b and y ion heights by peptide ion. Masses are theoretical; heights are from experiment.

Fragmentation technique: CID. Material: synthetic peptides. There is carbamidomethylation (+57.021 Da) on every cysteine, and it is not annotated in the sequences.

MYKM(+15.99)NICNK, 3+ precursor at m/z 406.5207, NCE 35
147.113	1	y1
261.156	2	y2
267.639	8	y4²⁺
295.111	3	b2
342.646	2	b5²⁺
398.178	5	y6²⁺
399.188	4	b6²⁺
421.186	16	y3
423.206	2	b3
462.225	23	y7²⁺
479.203	2	b7²⁺
534.270	3	y4
536.225	3	b8²⁺
543.757	100	y8²⁺
570.241	2	b4
684.284	1	b5

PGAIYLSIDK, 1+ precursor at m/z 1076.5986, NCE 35
339.203	11	b4
462.256	21	y4
502.266	42	b5
575.340	26	y5
615.350	63	b6
702.382	33	b7
738.403	44	y6
815.466	9	b8
851.487	14	y7
922.524	9	y8
930.493	100	b9
979.546	4	y9

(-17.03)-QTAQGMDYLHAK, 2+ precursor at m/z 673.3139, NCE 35
218.150	7	y2
284.124	3	b3
355.209	19	y3
412.183	15	b4
468.293	22	y4
469.204	60	b5
531.755	10	y9²⁺
567.274	14	y10²⁺
600.245	13	b6
631.356	43	y5
715.272	15	b7
746.383	61	y6
877.424	25	y7
878.335	20	b8
934.445	100	y8
991.419	4	b9
1062.504	2	y9
1128.478	24	b10
1199.515	13	b11

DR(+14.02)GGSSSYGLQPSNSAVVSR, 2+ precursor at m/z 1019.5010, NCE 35
361.219	3	y3
460.288	2	y4
531.325	2	y5
618.357	4	y6
710.826	2	b14²⁺
732.400	2	y7
789.861	3	b16²⁺
819.908	2	y16²⁺
824.353	1	b8
848.418	1	y17²⁺
876.929	1	y18²⁺
881.375	3	b9
888.929	2	b18²⁺
916.485	34	y9
961.988	100	y19²⁺
994.459	5	b10
1044.543	8	y10
1122.517	23	b11
1157.627	4	y11
1214.649	8	y12
1306.602	4	b13
1377.712	5	y13
1420.645	3	b14
1464.744	9	y14
1578.714	2	b16
1677.783	2	b17
1752.851	4	y18
1776.851	1	b18
1863.883	2	b19

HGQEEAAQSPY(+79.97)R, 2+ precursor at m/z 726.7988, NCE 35
323.146	5	b3
401.168	2	y6²⁺
418.149	3	y2
452.189	21	b4
469.702	2	b9²⁺
501.208	1	y8²⁺
515.201	66	y3
518.228	2	b10²⁺
565.729	2	y9²⁺
581.231	33	b5
602.233	100	y4
629.759	3	y10²⁺
639.743	3	b11²⁺
652.269	31	b6
658.269	9	y11²⁺
801.329	44	y6
851.364	62	b8
872.366	53	y7
938.396	34	b9
1001.409	17	y8
1130.451	15	y9
1258.510	1	y10
1278.479	6	b11
1315.531	37	y11

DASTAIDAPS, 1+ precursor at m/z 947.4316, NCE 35
446.188	2	b5
502.251	2	y5
559.272	8	b6
674.299	8	b7
745.336	100	b8
761.368	1	y8
842.389	17	b9

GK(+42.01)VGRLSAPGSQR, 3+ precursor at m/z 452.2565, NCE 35
228.134	16	b2
272.646	100	y5²⁺
308.164	8	y6²⁺
327.203	14	b3
351.680	1	y7²⁺
370.724	11	b7²⁺
384.224	2	b4
390.210	3	y3
406.243	78	b8²⁺
447.231	11	y4
483.280	2	b10²⁺
514.783	50	y10²⁺
544.284	80	y5
564.318	86	y11²⁺
615.321	8	y6
653.409	4	b6
702.353	2	y7
740.441	4	b7
811.478	34	b8

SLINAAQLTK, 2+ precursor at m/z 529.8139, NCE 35
201.123	40	b2
248.160	14	y2
314.207	36	b3
316.192	2	y6²⁺
361.245	22	y3
373.214	3	y7²⁺
428.250	10	b4
429.756	51	y8²⁺
486.298	13	y9²⁺
489.303	29	y4
499.287	31	b5
560.340	53	y5
570.325	14	b6
631.377	23	y6
698.383	14	b7
745.420	100	y7
811.467	17	b8
858.504	68	y8
912.515	52	b9

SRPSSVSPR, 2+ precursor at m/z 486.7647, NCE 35
175.119	5	y1
244.140	22	b2
272.172	4	y2
273.156	2	y5²⁺
341.193	1	b3
359.204	7	y3
365.198	17	y7²⁺
428.225	2	b4
443.249	4	y8²⁺
458.272	5	y4
515.257	2	b5
545.304	6	y5
614.326	8	b6
632.336	7	y6
701.358	22	b7
729.389	100	y7
798.410	3	b8